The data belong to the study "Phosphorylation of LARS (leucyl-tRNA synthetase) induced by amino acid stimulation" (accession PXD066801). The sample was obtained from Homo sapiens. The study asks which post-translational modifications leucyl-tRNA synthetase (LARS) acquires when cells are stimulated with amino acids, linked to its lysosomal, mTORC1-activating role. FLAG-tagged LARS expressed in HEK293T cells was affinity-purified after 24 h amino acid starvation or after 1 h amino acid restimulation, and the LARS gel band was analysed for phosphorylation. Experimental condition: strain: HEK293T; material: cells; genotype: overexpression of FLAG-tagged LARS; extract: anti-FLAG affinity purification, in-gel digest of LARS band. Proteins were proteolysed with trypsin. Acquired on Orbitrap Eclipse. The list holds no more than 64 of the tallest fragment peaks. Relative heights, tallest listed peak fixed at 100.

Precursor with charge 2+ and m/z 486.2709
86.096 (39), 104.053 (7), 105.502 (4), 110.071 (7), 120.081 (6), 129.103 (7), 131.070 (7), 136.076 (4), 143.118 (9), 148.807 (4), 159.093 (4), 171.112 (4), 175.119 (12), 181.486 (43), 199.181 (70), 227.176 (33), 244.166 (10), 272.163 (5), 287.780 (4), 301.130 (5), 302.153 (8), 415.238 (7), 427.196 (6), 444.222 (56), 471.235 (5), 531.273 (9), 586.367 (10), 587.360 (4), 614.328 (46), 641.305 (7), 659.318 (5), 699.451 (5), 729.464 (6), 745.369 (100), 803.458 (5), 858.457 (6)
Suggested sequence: LLMGIPGDR, high, 99%
Calculated monoisotopic mass: 970.5270 Da
Intensity explained: 71%
Bonds covered: 6 of 8
Protein match: UV excision repair protein RAD23 homolog B (RAD23B, P54727)
Residues: 225-233
Taxon: Homo sapiens
Precursor neutral mass: 970.527 Da
Specificity: one end was not made by the enzyme
Residues the ladder does not order: P6-D8
Peak assignments:
86.096 39 immonium L/I
104.053 7 immonium M
105.502 4 unassigned
110.071 7 unassigned
120.081 6 unassigned
129.103 7 unassigned
131.070 7 unassigned
136.076 4 unassigned
143.118 9 int. GI-CO
148.807 4 unassigned
159.093 4 unassigned
171.112 4 int. GI
175.119 12 y1
181.486 43 unassigned
199.181 70 a2
227.176 33 b2
244.166 10 unassigned
272.163 5 unassigned
287.780 4 unassigned
301.130 5 unassigned
302.153 8 int. LMG
415.238 7 b4
427.196 6 y4-NH3
444.222 56 y4
471.235 5 unassigned
531.273 9 unassigned
586.367 10 unassigned
587.360 4 unassigned
614.328 46 y6
641.305 7 unassigned
659.318 5 unassigned
699.451 5 unassigned
729.464 6 unassigned
745.369 100 y7
803.458 5 unassigned
858.457 6 y8